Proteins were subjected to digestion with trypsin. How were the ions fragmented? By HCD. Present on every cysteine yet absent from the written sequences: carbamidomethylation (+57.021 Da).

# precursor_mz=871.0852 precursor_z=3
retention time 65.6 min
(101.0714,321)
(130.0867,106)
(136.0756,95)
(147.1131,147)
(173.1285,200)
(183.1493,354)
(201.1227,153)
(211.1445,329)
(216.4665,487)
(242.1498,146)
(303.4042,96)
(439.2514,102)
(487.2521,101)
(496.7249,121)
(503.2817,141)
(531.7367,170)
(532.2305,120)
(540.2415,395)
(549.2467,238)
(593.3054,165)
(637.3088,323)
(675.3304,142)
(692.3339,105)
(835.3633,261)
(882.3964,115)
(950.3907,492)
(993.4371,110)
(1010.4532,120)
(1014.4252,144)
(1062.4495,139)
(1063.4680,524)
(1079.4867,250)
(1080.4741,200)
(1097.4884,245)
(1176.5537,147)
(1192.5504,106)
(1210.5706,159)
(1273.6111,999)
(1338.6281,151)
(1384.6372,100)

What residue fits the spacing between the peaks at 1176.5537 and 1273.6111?
Gap of 97.0574 observed, consistent with residue mass 97.0528 for proline (P).

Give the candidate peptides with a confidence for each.
QDLHVSDSQSLQPLLDCGDNEIK, probability 99%

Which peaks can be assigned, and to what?
- a1, 101.07
- y1-NH3, 130.09
- y1, 147.11
- int(SL-CO), 173.13
- int(PL-CO), 183.15
- int(SL), 201.12
- int(PL), 211.14
- int(LQ), 242.15
- b9-H2O^2, 496.72
- y4, 503.28
- b10-H2O^2, 540.24
- b10^2, 549.25
- b5, 593.31
- y11^2, 637.31
- y6, 675.33
- y12-H2O^2, 692.33
- y7, 835.36
- b8, 882.40
- y8, 950.39
- b9-NH3, 993.44
- b9, 1010.45
- y9, 1063.47
- b10, 1097.49
- y10, 1176.55
- b11-H2O, 1192.55
- b11, 1210.57
- y11, 1273.61
- b12, 1338.63
- y12-NH3, 1384.64

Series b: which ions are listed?
b5, b8, b9, b10, b11 and b12.

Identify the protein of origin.
Pancreatic secretory granule membrane major glycoprotein GP2 (Gp2, Q9D733, Mus musculus), residues 207 to 229.